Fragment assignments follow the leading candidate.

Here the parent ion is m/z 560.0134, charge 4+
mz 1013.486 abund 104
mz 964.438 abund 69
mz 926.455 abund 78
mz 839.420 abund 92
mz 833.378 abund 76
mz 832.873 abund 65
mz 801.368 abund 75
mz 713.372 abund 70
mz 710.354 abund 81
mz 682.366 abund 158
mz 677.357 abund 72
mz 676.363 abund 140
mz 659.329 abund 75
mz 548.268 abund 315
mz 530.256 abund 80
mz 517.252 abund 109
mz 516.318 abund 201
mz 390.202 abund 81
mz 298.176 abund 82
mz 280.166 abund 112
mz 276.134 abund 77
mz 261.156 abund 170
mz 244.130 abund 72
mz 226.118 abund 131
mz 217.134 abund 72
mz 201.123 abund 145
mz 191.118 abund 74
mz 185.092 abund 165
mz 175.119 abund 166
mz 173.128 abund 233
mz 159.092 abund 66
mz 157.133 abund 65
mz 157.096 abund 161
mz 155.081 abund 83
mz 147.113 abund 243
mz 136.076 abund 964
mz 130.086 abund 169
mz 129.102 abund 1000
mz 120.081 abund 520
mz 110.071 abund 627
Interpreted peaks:
110.071: H immonium
120.081: F immonium
129.102: y1-H2O
130.086: y1-NH3
136.076: Y immonium
147.113: y1
157.096: a2
173.128: internal SL-CO
185.092: b2
201.123: internal SL
244.130: y2-NH3
261.156: y2
276.134: internal FQ
280.166: b3-H2O
298.176: b3
390.202: y3
530.256: y5-H2O
548.268: y5
659.329: y6-NH3
676.363: y6
682.366: a6
710.354: b6
832.873: y14++
833.378: y14++ isotope
839.420: y7
926.455: y8
1013.486: y9
Call: PSLFQHMGYYSSYKGTENK
How sure: secure, 99%
Modifications: none | Precursor error: -0.6 ppm | Bond coverage: 12 of 18 | Observed mass: 2236.024 Da

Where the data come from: Experimental condition: run type: standard. Peptides were fragmented with HCD. The sample consists of synthetic peptides.